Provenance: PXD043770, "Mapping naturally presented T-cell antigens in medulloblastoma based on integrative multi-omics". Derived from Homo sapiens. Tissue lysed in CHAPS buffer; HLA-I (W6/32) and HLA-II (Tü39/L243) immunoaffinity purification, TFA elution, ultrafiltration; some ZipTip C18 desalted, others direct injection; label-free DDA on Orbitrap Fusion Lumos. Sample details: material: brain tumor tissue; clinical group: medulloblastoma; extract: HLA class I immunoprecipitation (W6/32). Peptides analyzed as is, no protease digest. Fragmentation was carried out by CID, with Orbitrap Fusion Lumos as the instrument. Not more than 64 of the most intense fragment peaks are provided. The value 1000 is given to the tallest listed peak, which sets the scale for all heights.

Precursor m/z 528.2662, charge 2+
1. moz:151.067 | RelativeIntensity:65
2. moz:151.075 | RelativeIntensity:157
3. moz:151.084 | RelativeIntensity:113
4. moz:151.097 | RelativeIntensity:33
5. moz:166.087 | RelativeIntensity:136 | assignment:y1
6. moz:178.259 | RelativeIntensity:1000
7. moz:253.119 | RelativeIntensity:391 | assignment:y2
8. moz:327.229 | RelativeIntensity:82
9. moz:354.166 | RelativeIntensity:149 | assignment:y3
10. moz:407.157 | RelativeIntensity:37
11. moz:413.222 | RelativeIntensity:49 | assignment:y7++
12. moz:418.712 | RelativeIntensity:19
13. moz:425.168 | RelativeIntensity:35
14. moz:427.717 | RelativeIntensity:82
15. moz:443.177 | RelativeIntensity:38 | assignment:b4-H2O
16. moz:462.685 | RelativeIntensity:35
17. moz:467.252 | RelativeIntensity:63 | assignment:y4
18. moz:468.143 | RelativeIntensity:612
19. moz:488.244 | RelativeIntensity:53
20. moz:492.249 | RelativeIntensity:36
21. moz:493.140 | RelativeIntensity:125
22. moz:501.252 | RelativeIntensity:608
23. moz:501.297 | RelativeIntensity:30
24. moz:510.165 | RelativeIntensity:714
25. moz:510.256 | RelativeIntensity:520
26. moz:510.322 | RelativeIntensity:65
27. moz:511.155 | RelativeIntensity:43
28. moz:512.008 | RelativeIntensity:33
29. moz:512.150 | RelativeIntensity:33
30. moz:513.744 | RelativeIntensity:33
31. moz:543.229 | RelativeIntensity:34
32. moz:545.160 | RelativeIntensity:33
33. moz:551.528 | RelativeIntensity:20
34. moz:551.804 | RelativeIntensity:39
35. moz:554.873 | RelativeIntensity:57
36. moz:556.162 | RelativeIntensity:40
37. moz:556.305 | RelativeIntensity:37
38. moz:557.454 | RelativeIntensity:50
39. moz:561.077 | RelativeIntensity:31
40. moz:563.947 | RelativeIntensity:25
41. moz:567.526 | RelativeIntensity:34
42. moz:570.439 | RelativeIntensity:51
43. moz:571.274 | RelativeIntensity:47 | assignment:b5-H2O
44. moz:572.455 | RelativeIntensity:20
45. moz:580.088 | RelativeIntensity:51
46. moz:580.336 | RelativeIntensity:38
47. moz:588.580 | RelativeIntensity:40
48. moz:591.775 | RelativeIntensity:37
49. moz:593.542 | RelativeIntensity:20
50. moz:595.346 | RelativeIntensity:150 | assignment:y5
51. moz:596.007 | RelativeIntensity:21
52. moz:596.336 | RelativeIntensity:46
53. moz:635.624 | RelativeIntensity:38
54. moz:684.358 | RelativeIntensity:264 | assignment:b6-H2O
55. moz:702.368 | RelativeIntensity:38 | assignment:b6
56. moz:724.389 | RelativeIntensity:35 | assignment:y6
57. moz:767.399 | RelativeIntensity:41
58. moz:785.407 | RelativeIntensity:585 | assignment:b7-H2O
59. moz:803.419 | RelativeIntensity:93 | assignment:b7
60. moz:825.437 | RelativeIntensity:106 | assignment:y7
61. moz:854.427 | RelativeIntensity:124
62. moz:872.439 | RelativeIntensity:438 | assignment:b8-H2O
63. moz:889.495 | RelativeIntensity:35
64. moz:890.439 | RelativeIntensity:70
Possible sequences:
- ETTEKITSF (confidence 99%)
Modifications: none
Elemental formula: C46H74N10O18
Theoretical neutral mass: 1054.5183 Da
Share of listed intensity explained: 32%
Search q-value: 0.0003